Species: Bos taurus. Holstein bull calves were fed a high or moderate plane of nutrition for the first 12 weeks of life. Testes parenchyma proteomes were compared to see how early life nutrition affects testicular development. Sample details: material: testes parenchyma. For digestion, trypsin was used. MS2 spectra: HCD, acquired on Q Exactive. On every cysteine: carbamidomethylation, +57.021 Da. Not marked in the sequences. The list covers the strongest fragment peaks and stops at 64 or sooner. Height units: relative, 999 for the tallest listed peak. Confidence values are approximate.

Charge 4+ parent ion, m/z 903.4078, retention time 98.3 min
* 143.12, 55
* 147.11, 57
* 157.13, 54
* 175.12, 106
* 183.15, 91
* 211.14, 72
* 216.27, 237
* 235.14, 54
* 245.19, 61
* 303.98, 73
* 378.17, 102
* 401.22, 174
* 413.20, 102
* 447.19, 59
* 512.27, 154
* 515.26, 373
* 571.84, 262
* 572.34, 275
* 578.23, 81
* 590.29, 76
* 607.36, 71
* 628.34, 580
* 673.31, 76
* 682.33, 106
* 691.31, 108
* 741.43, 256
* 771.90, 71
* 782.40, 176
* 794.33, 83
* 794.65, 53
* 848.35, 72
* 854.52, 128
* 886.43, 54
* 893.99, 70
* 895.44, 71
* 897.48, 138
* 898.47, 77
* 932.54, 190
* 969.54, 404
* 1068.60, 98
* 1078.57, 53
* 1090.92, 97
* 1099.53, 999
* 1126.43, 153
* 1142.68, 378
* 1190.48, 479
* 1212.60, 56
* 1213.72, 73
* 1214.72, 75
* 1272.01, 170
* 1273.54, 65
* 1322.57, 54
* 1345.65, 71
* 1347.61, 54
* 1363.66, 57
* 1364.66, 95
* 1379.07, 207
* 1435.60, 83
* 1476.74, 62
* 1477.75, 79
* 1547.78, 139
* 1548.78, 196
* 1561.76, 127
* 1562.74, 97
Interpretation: YDDSQDHFCELDDERSPAAQYVDLLLNPER, probability 90%
Modified residues: only the fixed ones; Chemical formula: C154H228N42O57S; Theoretical neutral mass: 3609.5954 Da; Mass error: +1.8 ppm; Share of listed intensity explained: 37%; Cleavages seen: 11 of 29; From protein: Endoplasmic reticulum oxidoreductase 1 beta (ERO1B, A0AAA9S6N7); Location: 178-207; Species: Bos taurus; Neutral mass: 3609.602 Da; Order not shown by the fragments: Y1-A18, P28-E29
Ions assigned:
* 143.12, 55 <?>
* 147.11, 57 <?>
* 157.13, 54 <?>
* 175.12, 106 <y1>
* 183.15, 91 <?>
* 211.14, 72 <?>
* 216.27, 237 <?>
* 235.14, 54 <?>
* 245.19, 61 <?>
* 303.98, 73 <?>
* 378.17, 102 <internal-YVD>
* 401.22, 174 <y3>
* 413.20, 102 <?>
* 447.19, 59 <?>
* 512.27, 154 <?>
* 515.26, 373 <y4>
* 571.84, 262 <?>
* 572.34, 275 <?>
* 578.23, 81 <?>
* 590.29, 76 <?>
* 607.36, 71 <?>
* 628.34, 580 <y5>
* 673.31, 76 <?>
* 682.33, 106 <?>
* 691.31, 108 <?>
* 741.43, 256 <y6>
* 771.90, 71 <?>
* 782.40, 176 <?>
* 794.33, 83 <?>
* 794.65, 53 <?>
* 848.35, 72 <b21+++>
* 854.52, 128 <y7>
* 886.43, 54 <?>
* 893.99, 70 <?>
* 895.44, 71 <?>
* 897.48, 138 <?>
* 898.47, 77 <?>
* 932.54, 190 <?>
* 969.54, 404 <y8>
* 1068.60, 98 <y9>
* 1078.57, 53 <?>
* 1090.92, 97 <b18++>
* 1099.53, 999 <?>
* 1126.43, 153 <b19++>
* 1142.68, 378 <?>
* 1190.48, 479 <b20++>
* 1212.60, 56 <?>
* 1213.72, 73 <?>
* 1214.72, 75 <?>
* 1272.01, 170 <b21++>
* 1273.54, 65 <?>
* 1322.57, 54 <?>
* 1345.65, 71 <?>
* 1347.61, 54 <?>
* 1363.66, 57 <?>
* 1364.66, 95 <?>
* 1379.07, 207 <b23++>
* 1435.60, 83 <b24++>
* 1476.74, 62 <?>
* 1477.75, 79 <?>
* 1547.78, 139 <?>
* 1548.78, 196 <?>
* 1561.76, 127 <?>
* 1562.74, 97 <?>